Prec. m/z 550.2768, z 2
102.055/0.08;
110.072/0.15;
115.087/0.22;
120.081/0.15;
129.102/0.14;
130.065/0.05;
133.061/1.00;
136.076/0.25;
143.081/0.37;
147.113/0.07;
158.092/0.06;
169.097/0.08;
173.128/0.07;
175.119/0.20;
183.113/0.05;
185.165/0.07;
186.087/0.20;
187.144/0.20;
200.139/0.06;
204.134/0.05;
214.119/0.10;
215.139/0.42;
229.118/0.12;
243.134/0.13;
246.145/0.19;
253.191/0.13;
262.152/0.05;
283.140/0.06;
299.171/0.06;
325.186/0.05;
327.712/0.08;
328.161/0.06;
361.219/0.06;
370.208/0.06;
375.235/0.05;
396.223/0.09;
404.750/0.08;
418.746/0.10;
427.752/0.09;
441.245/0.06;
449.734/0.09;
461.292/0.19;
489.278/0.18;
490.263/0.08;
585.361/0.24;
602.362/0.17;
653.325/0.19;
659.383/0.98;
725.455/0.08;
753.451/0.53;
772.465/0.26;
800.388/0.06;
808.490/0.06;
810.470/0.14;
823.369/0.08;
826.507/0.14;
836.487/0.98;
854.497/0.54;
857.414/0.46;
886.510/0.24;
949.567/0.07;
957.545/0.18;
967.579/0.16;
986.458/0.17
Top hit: LEGFYESVR
Est. probability: 0.99
Alternative assignments: nothing close
Mods: none
Molecular formula: C50H74N12O16
Precursor error: +4.1 ppm
Intensity explained: 19%
Bond coverage: 7 of 8
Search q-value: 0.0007
Order not fixed by the main ion series: S7-V8
Matched peaks:
857.414	y7
215.139	a2
136.076	Imm-Y
175.119	y1
653.325	y5
986.458	y8
120.081	Imm-F
243.134	b2
490.263	y4
102.055	Imm-E
800.388	y6
361.219	y3
158.092	y1-NH3
Apparently also in the isolation window: AAANLGINLSR (2+, m/z 550.32): b2 143.081, b3 214.119, y2 262.152, b4 328.161, y3 375.235, b5 441.245, y4 489.278, y5 602.362, y6 659.383, y7 772.465, y8 886.510, y9 957.545

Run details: Species listed for the study: Homo sapiens and Mycobacterium tuberculosis H37Rv. Sample conditions: material: exhaled breath condensate; extract: total protein, trypsin digest. For digestion, trypsin was used. Source instrument: Q Exactive HF-X.